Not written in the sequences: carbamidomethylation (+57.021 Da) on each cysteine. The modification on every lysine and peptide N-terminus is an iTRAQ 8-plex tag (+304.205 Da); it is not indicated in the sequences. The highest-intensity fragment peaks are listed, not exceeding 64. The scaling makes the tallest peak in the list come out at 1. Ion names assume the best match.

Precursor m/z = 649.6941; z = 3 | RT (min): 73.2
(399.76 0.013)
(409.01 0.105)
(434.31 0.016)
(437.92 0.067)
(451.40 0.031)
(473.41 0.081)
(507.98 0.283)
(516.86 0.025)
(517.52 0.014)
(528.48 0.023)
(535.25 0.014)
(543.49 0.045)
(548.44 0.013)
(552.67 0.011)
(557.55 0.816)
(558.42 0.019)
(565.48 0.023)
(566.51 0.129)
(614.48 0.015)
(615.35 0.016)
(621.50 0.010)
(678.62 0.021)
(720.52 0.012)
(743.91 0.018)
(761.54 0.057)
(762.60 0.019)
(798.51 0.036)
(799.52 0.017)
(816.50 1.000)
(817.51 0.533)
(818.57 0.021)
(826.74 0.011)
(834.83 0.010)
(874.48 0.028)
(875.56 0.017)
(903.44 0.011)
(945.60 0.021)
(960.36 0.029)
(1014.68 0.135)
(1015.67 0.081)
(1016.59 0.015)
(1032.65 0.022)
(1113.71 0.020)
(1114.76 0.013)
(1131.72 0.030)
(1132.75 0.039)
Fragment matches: {"409.01": "y(8)++", "473.41": "b(6)++", "507.98": "b(7)-H2O++", "516.86": "b(7)++", "528.48": "y(11)-H2O++", "557.55": "b(8)-H2O++", "566.51": "b(8)++", "761.54": "b(4)", "762.60": "b(4) isotope", "798.51": "y(8)-H2O", "799.52": "y(8)-H2O isotope", "816.50": "y(8)", "817.51": "y(8) isotope", "874.48": "b(5)", "875.56": "b(5) isotope", "945.60": "b(6)", "1014.68": "b(7)-H2O", "1015.67": "b(7)-H2O isotope", "1032.65": "b(7)", "1131.72": "b(8)"}
Proposed peptides: {"DLDLLASVPSPSSVSR": "90%"}
Modifications: only the fixed ones | Formula: C77[13C]7H143N22[15N]O29 | Theoretical neutral mass: 1946.0627 Da | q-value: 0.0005 | From protein: Small ArfGAP2 (Smap2, A0A8J8XM71) | Residues: 221-236

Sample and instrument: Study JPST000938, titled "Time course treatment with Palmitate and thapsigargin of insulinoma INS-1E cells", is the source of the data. Taxonomy: Rattus rattus. Sample details: material: INS-1E insulinoma cells; strain: INS-1E. Enzymatic digestion was performed using trypsin. Instrument = LTQ Orbitrap Velos; fragmentation = CID. MS2 resolution: low (0.5 m/z tolerance).